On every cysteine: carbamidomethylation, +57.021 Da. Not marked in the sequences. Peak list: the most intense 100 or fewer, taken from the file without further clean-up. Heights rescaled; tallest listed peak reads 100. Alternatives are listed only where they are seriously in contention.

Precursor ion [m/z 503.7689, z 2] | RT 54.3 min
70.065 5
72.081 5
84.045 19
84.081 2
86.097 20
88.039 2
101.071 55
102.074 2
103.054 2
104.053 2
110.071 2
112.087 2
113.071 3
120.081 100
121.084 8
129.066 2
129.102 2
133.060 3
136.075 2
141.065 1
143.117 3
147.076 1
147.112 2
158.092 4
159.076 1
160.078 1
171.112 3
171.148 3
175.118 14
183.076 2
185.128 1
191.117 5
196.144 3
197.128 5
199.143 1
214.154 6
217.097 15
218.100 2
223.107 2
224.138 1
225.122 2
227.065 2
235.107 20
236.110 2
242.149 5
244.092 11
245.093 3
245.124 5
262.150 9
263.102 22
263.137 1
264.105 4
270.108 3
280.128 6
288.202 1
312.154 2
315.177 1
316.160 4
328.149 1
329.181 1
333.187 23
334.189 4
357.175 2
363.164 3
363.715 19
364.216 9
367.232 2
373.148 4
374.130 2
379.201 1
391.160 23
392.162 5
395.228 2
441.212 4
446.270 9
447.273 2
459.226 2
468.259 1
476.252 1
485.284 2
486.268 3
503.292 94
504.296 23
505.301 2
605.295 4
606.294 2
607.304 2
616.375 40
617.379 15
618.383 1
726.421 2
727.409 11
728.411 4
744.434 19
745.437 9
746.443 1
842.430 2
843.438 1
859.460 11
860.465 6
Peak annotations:
  84.045 imm(Q-NH3)
  86.097 imm(L/I)
  88.039 imm(D)
  101.071 imm(Q)
  102.074 imm(Q) M+1
  112.087 imm(R-NH3)
  120.081 imm(F)
  121.084 imm(F) M+1
  141.065 int(AS-H2O)
  143.117 int(LG-CO)
  158.092 y1-NH3
  159.076 int(AS)
  171.112 int(LG)
  175.118 y1
  185.128 int(LA)
  214.154 int(QL-CO)
  235.107 a2
  236.110 a2 M+1
  242.149 int(QL)
  244.092 int(DQ)
  245.093 int(DQ) M+1
  245.124 y2-NH3
  262.150 y2
  263.102 b2
  264.105 b2 M+1
  315.177 y3-H2O
  316.160 y3-NH3
  329.181 int(GLAS)
  333.187 y3
  334.189 y3 M+1
  357.175 int(DQL)
  363.164 a3
  363.715 y7-H2O(2+)
  364.216 y7-H2O(2+) M+1
  373.148 b3-H2O
  374.130 b3-NH3
  391.160 b3
  392.162 b3 M+1
  446.270 y4
  447.273 y4 M+1
  485.284 y5-H2O
  486.268 y5-NH3
  616.375 y6
  617.379 y6 M+1
  618.383 y6 M+2
  726.421 y7-H2O
  727.409 y7-NH3
  728.411 y7-NH3 M+1
  744.434 y7
  745.437 y7 M+1
  746.443 y7 M+2
  842.430 y8-NH3
  843.438 y8-NH3 M+1
  859.460 y8
  860.465 y8 M+1
Peptide: FDQLGLASR (99%)
Error: -1.1 ppm
Explained intensity: 71%
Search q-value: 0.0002
Protein's organism: Saccharomyces cerevisiae
Order not shown by the fragments: L4-G5

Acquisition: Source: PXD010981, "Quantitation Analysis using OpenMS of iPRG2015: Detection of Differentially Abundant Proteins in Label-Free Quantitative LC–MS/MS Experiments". Material from Saccharomyces cerevisiae was analysed. The sample: strain: S288c (ATCC 204508); material: tryptic digest of whole cells with spiked-in protein digests; spike-in mixture: sample 1. Proteins were cut into peptides with trypsin. Acquisition: HCD on Q Exactive.